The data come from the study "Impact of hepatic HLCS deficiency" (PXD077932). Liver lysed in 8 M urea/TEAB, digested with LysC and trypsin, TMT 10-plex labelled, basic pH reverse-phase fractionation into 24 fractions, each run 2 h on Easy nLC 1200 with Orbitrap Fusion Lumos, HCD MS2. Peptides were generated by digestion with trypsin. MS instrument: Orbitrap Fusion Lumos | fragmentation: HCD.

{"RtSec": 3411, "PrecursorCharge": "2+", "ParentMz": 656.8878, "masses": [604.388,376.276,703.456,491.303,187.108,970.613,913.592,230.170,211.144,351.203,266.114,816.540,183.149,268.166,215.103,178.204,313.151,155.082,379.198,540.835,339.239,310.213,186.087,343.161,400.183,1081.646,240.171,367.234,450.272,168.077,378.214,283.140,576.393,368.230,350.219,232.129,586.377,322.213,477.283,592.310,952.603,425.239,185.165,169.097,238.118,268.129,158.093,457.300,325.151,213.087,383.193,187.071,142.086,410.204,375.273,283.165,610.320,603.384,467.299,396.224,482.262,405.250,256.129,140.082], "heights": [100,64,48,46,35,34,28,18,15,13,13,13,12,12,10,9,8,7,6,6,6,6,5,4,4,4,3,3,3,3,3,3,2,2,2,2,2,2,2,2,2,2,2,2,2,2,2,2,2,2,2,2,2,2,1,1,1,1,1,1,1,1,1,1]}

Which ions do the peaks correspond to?
376.28 -> y1 +K(+229.16); 491.30 -> y2 +D; 604.39 -> y3 +L; 703.46 -> y4 +V; 816.54 -> y5 +L; 913.59 -> y6 +P; 457.30 -> y6^2+; 970.61 -> y7 +G; 215.10 -> b2 +DV; 343.16 -> b3 +Q; 400.18 -> b4 +G; 610.32 -> b6 +PL; 586.38 -> y3-H2O; 952.60 -> y7-H2O; 1081.65 -> y8-NH3; 540.84 -> y8-H2O^2+; 325.15 -> b3-H2O; 592.31 -> b6-H2O; 187.11 -> a2; 155.08 -> int(GP); 158.09 -> int(QG-CO); 183.15 -> int(PL-CO); 186.09 -> int(QG); 211.14 -> int(PL); 268.17 -> int(GPL); 283.14 -> int(QGP); 310.21 -> int(PLV); 367.23 -> int(GPLV); 396.22 -> int(QGPL); 230.17 -> whole tag

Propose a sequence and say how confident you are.
DVQGPLVLDK(+229.16) (near certain)

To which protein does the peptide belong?
Complex I intermediate-associated protein 30, mitochondrial (Ndufaf1, Q9CWX2), residues 270 to 279.

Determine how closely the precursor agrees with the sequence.
By calculation the m/z is 656.8873, which means an error of +0.7 ppm.

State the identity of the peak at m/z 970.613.
The peak at m/z 970.613 is y7: the last 7 residues (GPLVLDK), charge 1+.